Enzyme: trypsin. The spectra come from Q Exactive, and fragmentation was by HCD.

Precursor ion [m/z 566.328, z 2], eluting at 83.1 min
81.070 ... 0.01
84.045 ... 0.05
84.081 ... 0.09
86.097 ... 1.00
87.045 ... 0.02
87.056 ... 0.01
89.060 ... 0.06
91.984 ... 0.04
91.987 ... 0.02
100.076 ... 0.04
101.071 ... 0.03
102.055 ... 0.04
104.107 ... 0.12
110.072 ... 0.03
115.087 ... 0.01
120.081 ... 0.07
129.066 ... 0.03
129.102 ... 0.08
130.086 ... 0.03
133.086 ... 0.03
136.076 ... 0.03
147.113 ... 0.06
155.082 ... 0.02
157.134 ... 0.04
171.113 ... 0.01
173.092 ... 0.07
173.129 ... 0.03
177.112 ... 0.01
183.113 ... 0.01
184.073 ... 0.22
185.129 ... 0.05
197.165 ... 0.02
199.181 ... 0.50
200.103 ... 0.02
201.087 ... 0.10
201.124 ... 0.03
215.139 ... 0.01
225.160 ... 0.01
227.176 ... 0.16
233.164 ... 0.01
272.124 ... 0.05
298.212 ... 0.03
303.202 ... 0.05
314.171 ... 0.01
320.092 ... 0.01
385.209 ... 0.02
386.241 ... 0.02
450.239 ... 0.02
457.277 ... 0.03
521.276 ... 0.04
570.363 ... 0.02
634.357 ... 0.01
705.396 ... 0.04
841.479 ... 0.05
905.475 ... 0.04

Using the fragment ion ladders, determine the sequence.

The precursor at m/z 566.328 with charge 2+ has a neutral mass of 1130.641 Da.

y ladder, read from the C-terminal end, beginning with water plus a proton (19.018):
y1 147.113: +128.095 = K
y 303.202: +156.089 = possibly R, or G + V
y 450.239: +147.037 = M(+15.99)
y 521.276: +71.037 = A
y 634.357: +113.081 = L/I
y 705.396: +71.039 = A
y 905.475: +200.079 = possibly A + E
From the end of the y ladder to the whole peptide (MH+): 226.17 = a gap consistent with L/I + L/I

b series read N-terminus first; origin at a proton (1.007):
b2 227.176: +226.169 = a gap consistent with L/I + L/I
b3 298.212: +71.036 = A

Between the cleavages of b 298.212 and y 705.396, by the precursor mass: 129.05 = E

Putting the steps together: <gap 226.169>AEALAM(ox)<gap 156.089>K. This is not a full sequence. Each L may be isoleucine.

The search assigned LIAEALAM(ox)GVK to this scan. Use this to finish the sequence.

LI accounts for the 226.169 gap (calc. 226.168).
GV accounts for the 156.089 gap (calc. 156.090).
Its calculated mass is 1130.637 Da, and the precursor gives 1130.641.

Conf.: secure, 99%
Assignments: immonium E-H2O = 84.045; immonium K-NH3 = 84.081; immonium L/I = 86.097; immonium E = 102.055; y1-H2O = 129.102; y1-NH3 = 130.086; y1 = 147.113; int. IA-CO = 157.134; int. AE-CO = 173.092; int. IA = 185.129; a2 = 199.181; int. AE = 201.087; b2 = 227.176; int. AEA = 272.124; b3 = 298.212; y3 = 303.202; int. IAE = 314.171; int. IAEA = 385.209; y4-CH4SO = 386.241; y4 = 450.239; y5-CH4SO = 457.277; y5 = 521.276; y6-CH4SO = 570.363; y6 = 634.357; y7 = 705.396; y9-CH4SO = 841.479; y9 = 905.475